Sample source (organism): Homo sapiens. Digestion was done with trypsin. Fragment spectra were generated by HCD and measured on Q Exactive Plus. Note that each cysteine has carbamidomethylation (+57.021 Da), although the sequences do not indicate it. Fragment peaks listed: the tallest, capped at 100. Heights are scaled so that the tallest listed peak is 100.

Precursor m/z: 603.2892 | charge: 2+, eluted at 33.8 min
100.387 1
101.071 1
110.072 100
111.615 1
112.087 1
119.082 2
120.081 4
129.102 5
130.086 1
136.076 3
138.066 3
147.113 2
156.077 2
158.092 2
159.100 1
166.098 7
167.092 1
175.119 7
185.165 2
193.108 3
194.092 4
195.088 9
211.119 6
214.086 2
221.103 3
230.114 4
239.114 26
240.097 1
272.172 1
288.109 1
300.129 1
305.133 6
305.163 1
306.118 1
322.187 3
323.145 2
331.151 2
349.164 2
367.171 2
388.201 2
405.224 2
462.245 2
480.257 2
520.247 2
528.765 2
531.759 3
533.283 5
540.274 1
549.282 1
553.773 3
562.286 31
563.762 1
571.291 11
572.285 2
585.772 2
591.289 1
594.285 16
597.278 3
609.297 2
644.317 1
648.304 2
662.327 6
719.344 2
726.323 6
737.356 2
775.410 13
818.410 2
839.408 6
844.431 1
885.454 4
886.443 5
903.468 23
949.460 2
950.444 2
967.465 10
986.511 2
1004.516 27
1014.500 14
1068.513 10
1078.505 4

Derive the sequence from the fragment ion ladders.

With a charge of 2+, the precursor at m/z 603.2892 amounts to 1204.564 Da as a neutral molecule.

y ladder, starting at 19.018 for water plus a proton, read from the C-terminus:
y1 175.119: +156.101 = R
y2 322.187: +147.068 = F
y4 597.278: +275.091 = a gap (could be M(+15.99) + Q, in either order)
y5 726.323: +129.045 = E
y6 839.408: +113.085 = L/I
y7 967.465: +128.057 = Q
y8 1068.513: +101.048 = T
Remainder from the last y ion to MH+: 137.06 = H

b-ion series, N-terminus onward, starting at 1.007 (a proton):
b2 239.114: +238.107 = a gap (could be H + T, in either order)
b3 367.171: +128.057 = Q
b4 480.257: +113.086 = L/I
b5 609.297: +129.040 = E
b6 737.356: +128.059 = Q
The gap from the last b ion to the whole peptide (MH+, less water) is 450.20, which corresponds to an unread stretch

Across the two ladders, b 737.356 to the complement of y 322.187: 147.04 = M(+15.99)

Peptide match HTQLEQM[+15.9949]FR; calc. mass 1204.566 Da. The masses do not tell L from I, so that choice is not read from the ladders.

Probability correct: 0.99
Fragment annotation:
mz,ion
101.071,Imm-Q
110.072,Imm-H
112.087,Imm-R-NH3
120.081,Imm-F
158.092,y1-NH3
175.119,y1
211.119,a2
221.103,b2-H2O
230.114,TQ internal
239.114,b2
305.163,y2-NH3
322.187,y2
349.164,b3-H2O
367.171,b3
405.224,y3-CH4SO
462.245,b4-H2O
480.257,b4
533.283,y4-CH4SO
571.291,prec-CH4SO^2
591.289,b5-H2O
594.285,prec-H2O^2
597.278,y4
609.297,b5
662.327,y5-CH4SO
719.344,b6-H2O
726.323,y5
737.356,b6
775.410,y6-CH4SO
839.408,y6
903.468,y7-CH4SO
949.460,y7-H2O
950.444,y7-NH3
967.465,y7
1004.516,y8-CH4SO
1068.513,y8